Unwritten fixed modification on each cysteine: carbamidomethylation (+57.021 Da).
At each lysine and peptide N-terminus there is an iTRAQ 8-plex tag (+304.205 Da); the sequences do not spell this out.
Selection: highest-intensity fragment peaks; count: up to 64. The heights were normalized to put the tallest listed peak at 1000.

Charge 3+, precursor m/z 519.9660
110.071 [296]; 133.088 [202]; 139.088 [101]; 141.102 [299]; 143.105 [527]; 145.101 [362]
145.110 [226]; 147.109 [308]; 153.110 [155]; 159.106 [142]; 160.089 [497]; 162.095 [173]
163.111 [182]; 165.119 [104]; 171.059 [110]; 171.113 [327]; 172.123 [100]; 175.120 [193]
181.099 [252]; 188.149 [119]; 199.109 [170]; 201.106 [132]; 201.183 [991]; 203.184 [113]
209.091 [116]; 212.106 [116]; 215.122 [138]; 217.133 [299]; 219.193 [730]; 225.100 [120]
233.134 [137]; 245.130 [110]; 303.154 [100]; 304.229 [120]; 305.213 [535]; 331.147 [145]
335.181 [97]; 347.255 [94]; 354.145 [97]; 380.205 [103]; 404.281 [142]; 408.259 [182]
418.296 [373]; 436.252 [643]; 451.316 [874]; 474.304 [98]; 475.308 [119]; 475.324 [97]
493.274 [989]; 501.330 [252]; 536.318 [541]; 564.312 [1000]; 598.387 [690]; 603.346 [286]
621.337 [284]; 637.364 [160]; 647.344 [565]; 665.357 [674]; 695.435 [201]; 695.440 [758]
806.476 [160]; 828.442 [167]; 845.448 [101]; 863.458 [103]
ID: MGATPTPFK
Probability: 0.99
PTMs: only the fixed ones; Share of listed intensity explained: 42%; Bonds covered: 7 of 8; Protein: Tight junction protein 2 (Tjp2, Q9Z0U1); Protein positions: 432-440; Species: Mus musculus; Precursor neutral mass: 1556.876 Da; Order not fixed by the main ion series: P5-T6
Identified fragments:
305.213: tag ion
408.259: a1
436.252: b1
451.316: y1
493.274: b2
536.318: a3
564.312: b3
598.387: y2
637.364: a4
647.344: b4-H2O
665.357: b4
695.440: y3
845.448: b6-H2O
863.458: b6

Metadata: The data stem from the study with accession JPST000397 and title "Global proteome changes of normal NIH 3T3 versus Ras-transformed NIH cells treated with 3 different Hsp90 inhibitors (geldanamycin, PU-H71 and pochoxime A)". Sample organism: Mus musculus. Experimental condition: material: cultured fibroblast cells; time: 24 h treatment; medium: DMEM with 10% fetal bovine serum; mixed in run: normal NIH-3T3 and Ras-transformed NIH-3T3 cells treated with vehicle (DMSO), geldanamycin, PU-H71 or pochoxime A. Enzyme: trypsin. The peptides were measured on TripleTOF 5600.